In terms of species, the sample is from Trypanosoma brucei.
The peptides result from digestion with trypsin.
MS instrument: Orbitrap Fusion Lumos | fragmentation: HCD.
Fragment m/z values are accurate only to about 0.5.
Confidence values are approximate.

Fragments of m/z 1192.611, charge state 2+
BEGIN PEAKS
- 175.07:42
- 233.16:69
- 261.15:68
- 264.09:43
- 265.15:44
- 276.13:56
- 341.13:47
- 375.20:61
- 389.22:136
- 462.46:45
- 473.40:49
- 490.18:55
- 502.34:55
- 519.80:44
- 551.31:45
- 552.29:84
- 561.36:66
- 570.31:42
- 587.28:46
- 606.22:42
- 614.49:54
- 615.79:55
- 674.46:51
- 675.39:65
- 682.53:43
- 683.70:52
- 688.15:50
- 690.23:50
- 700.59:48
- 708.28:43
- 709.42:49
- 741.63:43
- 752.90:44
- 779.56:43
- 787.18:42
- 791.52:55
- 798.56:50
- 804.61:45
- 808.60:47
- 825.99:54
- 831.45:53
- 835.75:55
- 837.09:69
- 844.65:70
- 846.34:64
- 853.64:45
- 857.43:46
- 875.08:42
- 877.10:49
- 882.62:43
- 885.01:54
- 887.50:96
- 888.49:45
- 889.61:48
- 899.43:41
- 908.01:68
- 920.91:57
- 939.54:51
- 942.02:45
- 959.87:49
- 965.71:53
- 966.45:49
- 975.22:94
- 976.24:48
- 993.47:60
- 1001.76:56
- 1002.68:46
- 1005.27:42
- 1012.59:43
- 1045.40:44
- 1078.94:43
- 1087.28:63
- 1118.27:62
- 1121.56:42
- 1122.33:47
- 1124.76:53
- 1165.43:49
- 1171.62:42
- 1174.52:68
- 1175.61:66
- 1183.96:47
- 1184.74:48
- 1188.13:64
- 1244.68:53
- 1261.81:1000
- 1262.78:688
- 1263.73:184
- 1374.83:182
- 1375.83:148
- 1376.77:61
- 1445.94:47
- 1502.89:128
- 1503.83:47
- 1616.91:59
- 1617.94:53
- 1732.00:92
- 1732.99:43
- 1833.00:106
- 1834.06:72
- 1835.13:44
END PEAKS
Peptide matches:
  LFQYTDNGALPYNGGVLC[Carbamidomethyl]LLR | 99%
Chemical formula: C108H166N28O31S
Calculated monoisotopic mass: 2383.1995 Da
Intensity explained: 47%
Backbone bonds with an ion: 13 of 20
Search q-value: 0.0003
From protein: C2 domain-containing protein (Tb07.28B13.500, Q57WH0)
Residues: 287-307
Species: Trypanosoma brucei
Neutral mass: 2383.207 Da
Stretches of unproven order: L1-F2, P11-N13, G14-V16, C18-L20
Matched peaks: 175.07 is y1+, 233.16 is a2+, 261.15 is b2+, 389.22 is b3+, 552.29 is b4+, 561.36 is y4+, 674.46 is y5+, 887.50 is y8+, 888.49 is y8+ M+1, 939.54 is b8+, 993.47 is b9-NH3+, 1244.68 is y11-NH3+, 1261.81 is y11+, 1262.78 is y11+ M+1, 1374.83 is y12+, 1375.83 is y12+ M+1, 1445.94 is y13+, 1502.89 is y14+, 1503.83 is y14+ M+1, 1616.91 is y15+, 1617.94 is y15+ M+1, 1732.00 is y16+, 1732.99 is y16+ M+1, 1833.00 is y17+, 1834.06 is y17+ M+1